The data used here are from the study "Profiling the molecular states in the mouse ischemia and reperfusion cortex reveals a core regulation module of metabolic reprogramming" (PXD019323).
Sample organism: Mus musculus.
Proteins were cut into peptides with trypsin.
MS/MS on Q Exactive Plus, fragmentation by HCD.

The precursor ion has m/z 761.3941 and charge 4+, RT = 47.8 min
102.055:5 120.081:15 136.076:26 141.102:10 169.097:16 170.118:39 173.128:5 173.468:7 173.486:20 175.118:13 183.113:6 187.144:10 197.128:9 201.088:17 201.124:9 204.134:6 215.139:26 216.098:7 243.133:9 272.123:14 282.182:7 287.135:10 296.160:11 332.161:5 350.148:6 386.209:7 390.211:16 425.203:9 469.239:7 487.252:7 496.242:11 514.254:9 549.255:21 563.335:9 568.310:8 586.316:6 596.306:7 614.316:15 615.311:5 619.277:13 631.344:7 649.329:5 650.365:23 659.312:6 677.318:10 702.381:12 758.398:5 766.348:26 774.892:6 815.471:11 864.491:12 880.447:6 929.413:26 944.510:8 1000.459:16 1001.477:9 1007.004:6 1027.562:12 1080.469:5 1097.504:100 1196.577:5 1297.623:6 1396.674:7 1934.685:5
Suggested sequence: EIAEAYLGK[hydroxyisobutyryl]TVTNAVVTVPAYFNDSQR
Conf.: 85%
Modified residues: hydroxyisobutyrylation on K9
Monoisotopic mass: 3041.5346 Da
Matched intensity: 65%
Backbone bonds with an ion: 14 of 26
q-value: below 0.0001
Observed mass: 3041.547 Da
Order not fixed by the main ion series: E1-I2, A3-A5, L7-V11, T12-V15, N23-D24, S25-Q26
Peak annotations: a1 = 102.055; F immonium = 120.081; Y immonium = 136.076; int PA-CO = 141.102; int PA = 169.097; int TV-CO = 173.128; y1 = 175.118; int TV-H2O = 183.113; int VP = 197.128; int AE = 201.088; int TV = 201.124; a2 = 215.139; int TN = 216.098; b2 = 243.133; int AEA = 272.123; int TNA = 287.135; b3-H2O = 296.160; int PAY = 332.161; y3 = 390.211; b4-H2O = 425.203; b5-H2O = 496.242; b5 = 514.254; y9++ = 549.255; y5 = 619.277; b11++ = 631.344; b6-H2O = 659.312; b6 = 677.318; y6 = 766.348; y14-H2O++ = 774.892; y7 = 929.413; y8 = 1000.459; y9-NH3 = 1080.469; y9 = 1097.504; y10 = 1196.577; y11 = 1297.623; y12 = 1396.674